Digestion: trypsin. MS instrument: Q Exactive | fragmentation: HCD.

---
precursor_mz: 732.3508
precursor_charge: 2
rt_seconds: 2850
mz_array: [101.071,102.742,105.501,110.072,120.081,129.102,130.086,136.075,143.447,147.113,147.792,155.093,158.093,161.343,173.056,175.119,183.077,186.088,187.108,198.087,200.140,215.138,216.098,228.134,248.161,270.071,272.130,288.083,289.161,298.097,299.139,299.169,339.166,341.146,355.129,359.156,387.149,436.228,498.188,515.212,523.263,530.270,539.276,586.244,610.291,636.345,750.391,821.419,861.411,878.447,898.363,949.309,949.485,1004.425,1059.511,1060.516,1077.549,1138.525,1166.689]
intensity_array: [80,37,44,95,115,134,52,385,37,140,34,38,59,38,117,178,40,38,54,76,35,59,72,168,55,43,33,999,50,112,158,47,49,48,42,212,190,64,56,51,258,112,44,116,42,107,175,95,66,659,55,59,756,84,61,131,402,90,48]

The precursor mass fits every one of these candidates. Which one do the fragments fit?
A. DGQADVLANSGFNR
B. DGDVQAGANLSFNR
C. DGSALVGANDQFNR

DGDVQAGANLSFNR, labeled B.

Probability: 0.99
Marked peaks:
101.071: immonium Q
120.081: immonium F
158.093: y(1)-NH3
173.056: b(2)
175.119: y(1)
186.088: int. AN
200.140: int. VQ-CO
228.134: int. VQ
270.071: b(3)-H2O
288.083: b(3)
289.161: y(2)
299.169: int. VQA
359.156: a(4)
387.149: b(4)
436.228: y(3)
498.188: b(5)-NH3
515.212: b(5)
523.263: y(4)
530.270: y(10)-H2O^2+
539.276: y(10)^2+
586.244: b(6)
636.345: y(5)
750.391: y(6)
821.419: y(7)
861.411: y(8)-NH3
878.447: y(8)
949.485: y(9)
1060.516: y(10)-NH3
1077.549: y(10)